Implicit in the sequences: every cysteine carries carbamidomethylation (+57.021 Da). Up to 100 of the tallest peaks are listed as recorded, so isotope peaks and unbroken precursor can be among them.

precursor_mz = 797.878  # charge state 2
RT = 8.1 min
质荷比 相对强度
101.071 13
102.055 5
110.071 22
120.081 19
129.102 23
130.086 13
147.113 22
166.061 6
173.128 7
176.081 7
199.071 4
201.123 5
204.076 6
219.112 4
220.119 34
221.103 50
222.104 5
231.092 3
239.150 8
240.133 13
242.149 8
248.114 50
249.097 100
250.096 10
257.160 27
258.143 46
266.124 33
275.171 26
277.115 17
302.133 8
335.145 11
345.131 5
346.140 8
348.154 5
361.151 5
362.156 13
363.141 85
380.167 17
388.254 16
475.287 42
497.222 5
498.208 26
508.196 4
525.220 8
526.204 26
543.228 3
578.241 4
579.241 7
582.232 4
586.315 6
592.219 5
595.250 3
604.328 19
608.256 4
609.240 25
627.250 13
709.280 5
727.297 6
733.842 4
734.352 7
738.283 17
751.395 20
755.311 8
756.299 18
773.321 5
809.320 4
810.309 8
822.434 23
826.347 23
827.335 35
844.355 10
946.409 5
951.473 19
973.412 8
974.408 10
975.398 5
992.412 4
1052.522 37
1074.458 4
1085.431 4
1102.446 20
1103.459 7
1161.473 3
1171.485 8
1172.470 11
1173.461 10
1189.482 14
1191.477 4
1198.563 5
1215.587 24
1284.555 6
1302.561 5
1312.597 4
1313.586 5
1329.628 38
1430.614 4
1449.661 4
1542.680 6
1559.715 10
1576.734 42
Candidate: QHNYTEAFESLQK (firm)
Modifications: none
Chemical formula: C70H103N19O24
Intensity explained: 69%
Bonds covered: 12 of 12
Neutral mass: 1593.741 Da
Order not shown by the fragments: none
Fragment assignments:
101.071  a1
102.055  imm(E)
110.071  imm(H)
120.081  imm(F)
129.102  y1-H2O
130.086  y1-NH3
147.113  y1
173.128  int SL-CO
201.123  int SL
219.112  int AF
242.149  int LQ
248.114  b2-H2O
249.097  b2-NH3
257.160  y2-H2O
258.143  y2-NH3
266.124  b2
275.171  y2
302.133  int TEA
348.154  int EAF
362.156  b3-H2O
363.141  b3-NH3
380.167  b3
388.254  y3
475.287  y4
525.220  b4-H2O
526.204  b4-NH3
543.228  b4
586.315  y5-H2O
595.250  b10-H2O 2+
604.328  y5
627.250  b5-NH3
733.842  y12 2+
751.395  y6
755.311  b6-H2O
756.299  b6-NH3
773.321  b6
822.434  y7
826.347  b7-H2O
827.335  b7-NH3
844.355  b7
951.473  y8
973.412  b8-H2O
974.408  b8-H2O 13C
1052.522  y9
1102.446  b9-H2O
1103.459  b9-H2O 13C
1189.482  b10-H2O
1198.563  y10-NH3
1215.587  y10
1302.561  b11-H2O
1312.597  y11-NH3
1329.628  y11
1449.661  y12-NH3

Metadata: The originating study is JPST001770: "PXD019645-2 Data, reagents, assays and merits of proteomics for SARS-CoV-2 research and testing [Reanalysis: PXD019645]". Peptides were generated by digestion with trypsin. Recorded on Orbitrap Fusion Lumos.